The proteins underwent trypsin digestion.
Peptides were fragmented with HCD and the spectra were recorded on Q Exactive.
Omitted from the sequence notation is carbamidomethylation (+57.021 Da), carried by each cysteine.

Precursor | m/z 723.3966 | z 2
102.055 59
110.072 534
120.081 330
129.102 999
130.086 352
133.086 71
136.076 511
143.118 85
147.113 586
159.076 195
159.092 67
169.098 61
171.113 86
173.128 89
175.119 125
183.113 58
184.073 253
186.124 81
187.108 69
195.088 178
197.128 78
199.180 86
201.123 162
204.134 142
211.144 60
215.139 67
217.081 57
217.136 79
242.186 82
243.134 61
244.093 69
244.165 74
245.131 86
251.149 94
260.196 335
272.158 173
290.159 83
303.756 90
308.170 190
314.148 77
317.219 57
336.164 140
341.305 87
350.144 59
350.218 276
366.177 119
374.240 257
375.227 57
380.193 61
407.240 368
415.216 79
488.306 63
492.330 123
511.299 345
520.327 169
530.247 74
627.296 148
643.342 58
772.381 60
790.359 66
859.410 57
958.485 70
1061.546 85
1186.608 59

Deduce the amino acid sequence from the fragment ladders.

Since the precursor at m/z 723.3966 has charge 2+, its neutral mass is 1444.779 Da.

y fragments, read from the C-terminus, starting with one water and one proton (19.018):
y1 147.113: +128.095 = K
y2 260.196: +113.083 = L/I
y3 375.227: +115.031 = D
y4 488.306: +113.079 = L/I
Intact peptide (MH+) less the final y ion: 957.48 = a gap, not read here

b series | from N-terminus | start H+ (1.007):
b2 186.124: +185.117 = a gap that could be G + K
b ion 530.247: +344.123 = a gap, not read here
b ion 643.342: +113.095 = L/I
b ion 772.381: +129.039 = E
b ion 859.410: +87.029 = S
b ion 958.485: +99.075 = V
b ion 1186.608: +228.123 = a gap that could be D + L/I, or E + V
Interval from the last b ion to the full peptide (MH+ less H2O): 241.17 = a gap that could be K + L/I

What the steps support is {185.117}{344.123}LESVLDLK; they leave the rest open. Leu and Ile weigh the same, so both are written L.

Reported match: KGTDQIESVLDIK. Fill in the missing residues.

185.117: KG, 185.116 by calculation
344.123: TDQ, 344.133 by calculation
Total: 1444.777 Da calculated, 1444.779 Da from the precursor.

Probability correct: 99%
Annotated peaks:
  102.055 Imm-E
  129.102 y1-H2O
  130.086 y1-NH3
  147.113 y1
  169.098 b2-NH3
  186.124 b2
  242.186 y2-H2O
  260.196 y2
  375.227 y3
  488.306 y4
  530.247 b5
  643.342 b6
  772.381 b7
  859.410 b8
  958.485 b9
  1186.608 b11